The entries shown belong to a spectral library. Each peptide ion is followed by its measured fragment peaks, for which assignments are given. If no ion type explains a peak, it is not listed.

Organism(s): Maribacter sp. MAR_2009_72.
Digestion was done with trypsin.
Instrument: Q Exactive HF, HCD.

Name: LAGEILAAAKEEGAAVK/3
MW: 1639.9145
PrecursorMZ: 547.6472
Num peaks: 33
129.066 5 AG internal
129.102 16 y1-H2O
130.086 10 y1-NH3
147.113 22 y1
157.134 100 a2
185.128 49 b2
187.072 12 GE internal
199.180 5 IL-CO internal
227.174 5 IL internal
242.149 8 b3
246.182 10 y2
258.108 23 AGE internal
300.155 31 GEI internal
343.196 11 a4
371.193 20 b4
413.238 6 GEIL internal
445.276 8 y5
456.281 7 a5
484.275 7 b5
487.269 9 y10^2
522.789 19 y11^2
574.322 10 y6
579.328 24 y12^2
635.872 15 y13^2
685.346 7 y7-H2O
703.364 15 y7
728.902 43 y15^2
764.422 34 y16^2
831.458 16 y8
902.492 25 y9
973.531 32 y10
1044.566 40 y11
1157.655 20 y12
P(correct): 0.99